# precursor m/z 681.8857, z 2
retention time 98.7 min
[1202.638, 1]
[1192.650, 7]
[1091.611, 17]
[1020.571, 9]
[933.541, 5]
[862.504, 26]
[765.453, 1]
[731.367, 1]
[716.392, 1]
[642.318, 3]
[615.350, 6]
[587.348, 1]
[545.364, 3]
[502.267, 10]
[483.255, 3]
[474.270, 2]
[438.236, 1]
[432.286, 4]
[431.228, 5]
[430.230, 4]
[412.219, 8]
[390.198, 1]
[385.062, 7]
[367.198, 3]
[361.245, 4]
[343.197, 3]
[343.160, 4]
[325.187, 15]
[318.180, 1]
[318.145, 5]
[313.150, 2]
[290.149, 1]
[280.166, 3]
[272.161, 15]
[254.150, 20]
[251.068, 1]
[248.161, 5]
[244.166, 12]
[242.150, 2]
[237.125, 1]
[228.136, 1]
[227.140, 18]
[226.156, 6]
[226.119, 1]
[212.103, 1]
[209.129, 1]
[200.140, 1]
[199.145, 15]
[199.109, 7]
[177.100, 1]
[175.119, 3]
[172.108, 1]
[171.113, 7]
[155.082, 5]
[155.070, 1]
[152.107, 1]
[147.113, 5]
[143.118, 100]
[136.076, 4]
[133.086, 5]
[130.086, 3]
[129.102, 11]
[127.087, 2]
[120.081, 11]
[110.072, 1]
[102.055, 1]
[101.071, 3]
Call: (cam)-LTASAPGYLAITK
Assignment confidence: 85%
Not ruled out: none
Modifications: carbamidomethylation on the N-terminus
Formula: C62H103N15O19
Monoisotopic mass: 1361.7555 Da
Error: +1.0 ppm
Bonds covered: 11 of 12
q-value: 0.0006
Measured neutral mass: 1361.757 Da
Stretches of unproven order: G7-Y8
Annotated peaks: 127.087 (internal PG-CO), 129.102 (y1-H2O+), 130.086 (y1-NH3+), 136.076 (immonium Y), 143.118 (a1+), 147.113 (y1+), 155.082 (internal PG), 171.113 (b1+), 226.119 (internal APG), 244.166 (a2+), 248.161 (y2+), 254.150 (b2-H2O+), 272.161 (b2+), 313.150 (internal SAPG), 318.145 (internal PGY), 325.187 (b3-H2O+), 343.197 (b3+), 361.245 (y3+), 412.219 (b4-H2O+), 430.230 (b4+), 431.228 (internal PGYL), 432.286 (y4+), 483.255 (b5-H2O+), 502.267 (internal PGYLA), 545.364 (y5+), 615.350 (internal PGYLAI), 765.453 (y7+), 862.504 (y8+), 933.541 (y9+), 1020.571 (y10+), 1091.611 (y11+), 1192.650 (y12+)

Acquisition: Organism: Homo sapiens. Experimental condition: material: skin stratum corneum (tape strip); clinical group: normal skin. Enzymatic digestion was performed using trypsin. The peptide ions were fragmented by HCD; the mass spectrometer was Q Exactive.